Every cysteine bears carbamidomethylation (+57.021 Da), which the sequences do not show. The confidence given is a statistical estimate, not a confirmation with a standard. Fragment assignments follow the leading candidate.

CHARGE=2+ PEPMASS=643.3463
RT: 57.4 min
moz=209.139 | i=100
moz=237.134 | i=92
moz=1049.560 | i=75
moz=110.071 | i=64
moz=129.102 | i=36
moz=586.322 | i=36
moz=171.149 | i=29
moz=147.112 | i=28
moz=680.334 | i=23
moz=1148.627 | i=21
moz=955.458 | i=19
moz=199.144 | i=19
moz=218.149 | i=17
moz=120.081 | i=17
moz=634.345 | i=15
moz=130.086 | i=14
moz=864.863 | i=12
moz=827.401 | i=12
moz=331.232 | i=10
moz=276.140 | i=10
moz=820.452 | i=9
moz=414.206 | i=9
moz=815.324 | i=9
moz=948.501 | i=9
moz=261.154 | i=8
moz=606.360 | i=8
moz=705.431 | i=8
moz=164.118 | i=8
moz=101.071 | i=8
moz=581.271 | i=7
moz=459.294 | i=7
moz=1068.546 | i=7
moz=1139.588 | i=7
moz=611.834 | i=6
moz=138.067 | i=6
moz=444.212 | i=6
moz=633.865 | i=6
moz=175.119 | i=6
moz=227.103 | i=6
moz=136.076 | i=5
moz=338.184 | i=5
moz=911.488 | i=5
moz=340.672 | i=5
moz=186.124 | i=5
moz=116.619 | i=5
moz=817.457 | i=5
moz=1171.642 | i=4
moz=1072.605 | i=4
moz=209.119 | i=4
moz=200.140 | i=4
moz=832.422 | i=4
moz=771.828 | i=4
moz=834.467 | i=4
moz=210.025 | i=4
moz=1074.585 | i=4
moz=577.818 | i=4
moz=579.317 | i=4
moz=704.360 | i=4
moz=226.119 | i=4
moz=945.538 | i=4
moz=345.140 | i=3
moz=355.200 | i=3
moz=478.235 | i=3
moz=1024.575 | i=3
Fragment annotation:
209.139: a2
237.134: b2
1049.560: y9
110.071: immonium H
129.102: y1-H2O
147.112: y1
680.334: b6
1148.627: y10
955.458: b8
218.149: y2
120.081: immonium F
634.345: precursor-H2O++
130.086: y1-NH3
827.401: b7
331.232: y3
820.452: y7
414.206: b7++
948.501: y8
606.360: y5
705.431: y6
101.071: immonium Q
581.271: b5
459.294: y4
1068.546: b9
1139.588: b10
338.184: b3
340.672: b6++
200.140: y2-H2O
345.140: int. TQD
478.235: b8++
Potential peptides:
#1 HVTQDVFQLAK 99%
Molecular formula: C58H92N16O17 | Calculated mass: 1284.6826 Da | Error: -3.6 ppm | Matched intensity: 72% | Backbone bonds with an ion: 10 of 10 | Order taken from the database: none

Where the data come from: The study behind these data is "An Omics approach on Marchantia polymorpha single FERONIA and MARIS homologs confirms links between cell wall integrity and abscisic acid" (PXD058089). Sample species: Marchantia polymorpha. Proteins were proteolysed with trypsin. Acquired on Q Exactive Plus with HCD.